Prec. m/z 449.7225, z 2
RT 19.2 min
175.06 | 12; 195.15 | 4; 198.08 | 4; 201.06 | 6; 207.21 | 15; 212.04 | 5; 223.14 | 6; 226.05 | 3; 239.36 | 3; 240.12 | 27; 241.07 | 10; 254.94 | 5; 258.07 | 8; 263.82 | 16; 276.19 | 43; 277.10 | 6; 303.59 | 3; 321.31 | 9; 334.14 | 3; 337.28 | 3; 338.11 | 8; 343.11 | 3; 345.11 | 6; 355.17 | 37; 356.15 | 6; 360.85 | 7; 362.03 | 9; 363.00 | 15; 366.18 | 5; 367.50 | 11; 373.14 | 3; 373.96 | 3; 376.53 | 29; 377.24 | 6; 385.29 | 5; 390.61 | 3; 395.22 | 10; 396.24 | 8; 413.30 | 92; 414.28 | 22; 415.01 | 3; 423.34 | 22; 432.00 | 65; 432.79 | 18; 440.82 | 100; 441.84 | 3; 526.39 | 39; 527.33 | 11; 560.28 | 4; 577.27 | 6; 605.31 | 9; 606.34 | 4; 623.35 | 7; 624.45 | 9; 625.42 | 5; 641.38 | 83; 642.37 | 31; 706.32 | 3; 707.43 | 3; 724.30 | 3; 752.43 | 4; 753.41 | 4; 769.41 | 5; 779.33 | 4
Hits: {"EQDIHTR": "99%"}
Modifications: none
Formula: C36H59N13O14
Monoisotopic mass: 897.4304 Da
Mass error: +0.0 ppm
Intensity explained: 62%
Backbone bonds with an ion: 6 of 6
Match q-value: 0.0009
Peaks accounted for:
175.06,y1
240.12,b2-H2O
258.07,b2
263.82,y4^2+
276.19,y2
321.31,y5^2+
345.11,a3
355.17,b3-H2O
373.14,b3
395.22,y3-H2O
413.30,y3
414.28,y3 M+1
440.82,p-H2O^2+
526.39,y4
527.33,y4 M+1
605.31,b5-H2O
641.38,y5
642.37,y5 M+1
706.32,b6-H2O
707.43,b6-NH3
724.30,b6
752.43,y6-NH3
769.41,y6

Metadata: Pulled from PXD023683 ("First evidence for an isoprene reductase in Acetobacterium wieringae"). Proteolysis: trypsin. The measurements used Orbitrap Fusion Lumos as the mass spectrometer and HCD for fragmentation. Fragment m/z values are accurate only to about 0.5.